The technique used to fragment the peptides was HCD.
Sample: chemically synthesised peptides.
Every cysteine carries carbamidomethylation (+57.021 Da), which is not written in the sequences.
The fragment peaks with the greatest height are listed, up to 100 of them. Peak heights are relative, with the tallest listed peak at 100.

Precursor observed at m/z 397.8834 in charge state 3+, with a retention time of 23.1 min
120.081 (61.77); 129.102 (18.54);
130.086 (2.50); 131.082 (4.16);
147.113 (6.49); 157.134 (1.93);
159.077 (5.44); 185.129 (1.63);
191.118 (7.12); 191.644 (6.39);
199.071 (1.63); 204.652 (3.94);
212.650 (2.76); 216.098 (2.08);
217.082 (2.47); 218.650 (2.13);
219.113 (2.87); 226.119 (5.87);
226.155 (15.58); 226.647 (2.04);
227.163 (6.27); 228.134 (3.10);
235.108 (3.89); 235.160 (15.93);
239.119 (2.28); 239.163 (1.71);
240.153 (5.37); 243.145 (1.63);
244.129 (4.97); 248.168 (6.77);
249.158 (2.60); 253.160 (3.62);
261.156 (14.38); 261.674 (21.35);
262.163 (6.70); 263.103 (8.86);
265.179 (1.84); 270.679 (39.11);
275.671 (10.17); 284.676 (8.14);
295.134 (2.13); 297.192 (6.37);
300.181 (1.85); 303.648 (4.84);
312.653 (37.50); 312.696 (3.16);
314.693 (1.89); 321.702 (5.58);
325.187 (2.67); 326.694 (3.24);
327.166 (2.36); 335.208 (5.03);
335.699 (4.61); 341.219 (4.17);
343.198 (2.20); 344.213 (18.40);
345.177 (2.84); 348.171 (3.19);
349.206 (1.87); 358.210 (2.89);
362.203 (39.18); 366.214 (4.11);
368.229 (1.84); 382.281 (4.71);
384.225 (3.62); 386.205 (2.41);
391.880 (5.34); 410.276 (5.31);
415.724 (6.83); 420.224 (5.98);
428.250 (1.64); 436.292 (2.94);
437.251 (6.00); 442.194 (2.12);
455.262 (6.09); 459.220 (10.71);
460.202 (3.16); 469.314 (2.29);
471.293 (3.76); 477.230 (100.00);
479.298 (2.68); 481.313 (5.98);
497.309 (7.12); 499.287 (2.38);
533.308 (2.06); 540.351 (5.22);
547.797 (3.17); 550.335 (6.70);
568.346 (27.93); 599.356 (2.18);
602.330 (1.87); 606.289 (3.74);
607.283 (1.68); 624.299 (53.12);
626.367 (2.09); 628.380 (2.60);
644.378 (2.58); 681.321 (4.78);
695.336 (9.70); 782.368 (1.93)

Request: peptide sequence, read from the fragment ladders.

The 3+ precursor ion, m/z 397.8834, has neutral mass 1190.628 Da.

y series read C-terminus first; origin at water plus a proton (19.018):
y1 147.113: +128.095 = K
y2 261.156: +114.043 = N
y3 362.203: +101.047 = T
y4 477.230: +115.027 = D
y5 624.299: +147.069 = F
y6 695.336: +71.037 = A
y7 782.368: +87.032 = S
From the last y ion to the whole peptide (MH+): 409.27 = an unread stretch

From the N-terminus, the b series, with one proton (1.007) as its origin:
b2 226.155: +225.148 = a gap (could be K + P, in either order)
b3 297.192: +71.037 = A
b4 410.276: +113.084 = L/I
b5 497.309: +87.033 = S
b6 568.346: +71.037 = A

Result: [225.148]ALSAFDTNK, incomplete where a mass is shown. Each L may be isoleucine.

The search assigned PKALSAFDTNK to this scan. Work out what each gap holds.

225.148 = PK (calculated 225.148)
Whole peptide: calculated 1190.630 Da, measured 1190.628.

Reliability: 0.99
Assignments:
Imm-F: 120.081
y1-H2O: 129.102
y1-NH3: 130.086
y2²⁺: 131.082
y1: 147.113
int(AL-CO): 157.134
int(SA): 159.077
int(AL): 185.129
int(AF-CO): 191.118
int(DT-H2O): 199.071
int(TN): 216.098
int(DT): 217.082
int(AF): 219.113
b2: 226.155
int(FD-CO): 235.108
y4²⁺: 239.119
b5-H2O²⁺: 240.153
y2-H2O: 243.145
y2-NH3: 244.129
b5²⁺: 249.158
y2: 261.156
int(FD): 263.103
b6-H2O²⁺: 275.671
b6²⁺: 284.676
b3: 297.192
y5-H2O²⁺: 303.648
y5²⁺: 312.653
int(ALSA): 343.198
y3-NH3: 345.177
y6²⁺: 348.171
b7-H2O²⁺: 349.206
b7²⁺: 358.210
y3: 362.203
a4: 382.281
p-H2O³⁺: 391.880
b4: 410.276
b8²⁺: 415.724
y4-H2O: 459.220
y4-NH3: 460.202
a5: 469.314
y4: 477.230
b5-H2O: 479.298
b5: 497.309
a6: 540.351
y10²⁺: 547.797
b6-H2O: 550.335
b6: 568.346
y5-H2O: 606.289
y5: 624.299
y6: 695.336
y7: 782.368